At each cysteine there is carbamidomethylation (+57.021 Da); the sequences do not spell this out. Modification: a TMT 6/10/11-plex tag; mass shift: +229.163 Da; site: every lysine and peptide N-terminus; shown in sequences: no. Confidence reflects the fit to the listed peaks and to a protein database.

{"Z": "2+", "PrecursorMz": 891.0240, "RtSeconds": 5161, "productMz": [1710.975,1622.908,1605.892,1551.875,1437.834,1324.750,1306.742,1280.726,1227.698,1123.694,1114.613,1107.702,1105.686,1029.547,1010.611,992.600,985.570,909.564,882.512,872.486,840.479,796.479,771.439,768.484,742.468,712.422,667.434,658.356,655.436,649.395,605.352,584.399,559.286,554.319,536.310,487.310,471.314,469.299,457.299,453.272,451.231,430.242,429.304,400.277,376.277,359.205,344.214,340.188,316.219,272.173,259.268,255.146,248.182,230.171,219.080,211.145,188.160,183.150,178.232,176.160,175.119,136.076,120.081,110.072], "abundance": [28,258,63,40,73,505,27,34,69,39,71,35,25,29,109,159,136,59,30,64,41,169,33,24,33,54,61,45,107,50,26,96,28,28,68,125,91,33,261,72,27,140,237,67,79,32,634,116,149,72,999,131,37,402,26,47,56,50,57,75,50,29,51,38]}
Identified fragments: y1 = 175.119 | internal LP-CO = 183.150 | internal LP = 211.145 | intact tag = 230.171 | y2-NH3 = 255.146 | y2 = 272.173 | a1 = 316.219 | internal PLE = 340.188 | b1 = 344.214 | y3 = 359.205 | a2 = 429.304 | y4 = 430.242 | internal LPLE = 453.272 | b2 = 457.299 | internal PLELT = 554.319 | y5 = 559.286 | y11-H2O^2 = 605.352 | y6 = 658.356 | b4 = 667.434 | a5 = 768.484 | y7 = 771.439 | b5 = 796.479 | y8 = 872.486 | parent-NH3^2 = 882.512 | b6 = 909.564 | y9 = 985.570 | b7-H2O = 992.600 | b7 = 1010.611 | b8-H2O = 1105.686 | y10 = 1114.613 | b8 = 1123.694 | y11 = 1227.698 | y12-H2O = 1306.742 | y12 = 1324.750 | y13 = 1437.834
Candidates, best first:
#1 NLPLELTLVEASPR 0.99
Elemental formula: C77[13C]4H138N19[15N]O24; Error: +2.1 ppm; Explained intensity: 60%; Cleavages seen: 13 of 13; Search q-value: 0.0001; Protein: Coproporphyrinogen III oxidase (cgoX, P32397); Position in protein: 32-45; Measured neutral mass: 1780.033 Da; Stretches of unproven order: none
Probably mixed in: GIAIASGNDASVAM[Oxidation]AEFISGSEEEFVKK [z=4] - y1 = 376.277 | b2 = 400.277 | b3 = 471.314 | b4 = 584.399 | b5 = 655.436 | b6 = 742.468 | y11 = 1710.975

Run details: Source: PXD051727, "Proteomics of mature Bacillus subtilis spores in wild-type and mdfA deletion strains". This one is from Bacillus subtilis PY79. Conditions of this sample: strain: PY79; material: mature spores; extract: high pH reversed-phase peptide fraction; fraction: 4. Proteolytic enzyme: trypsin. Note that the instrument was Orbitrap Fusion.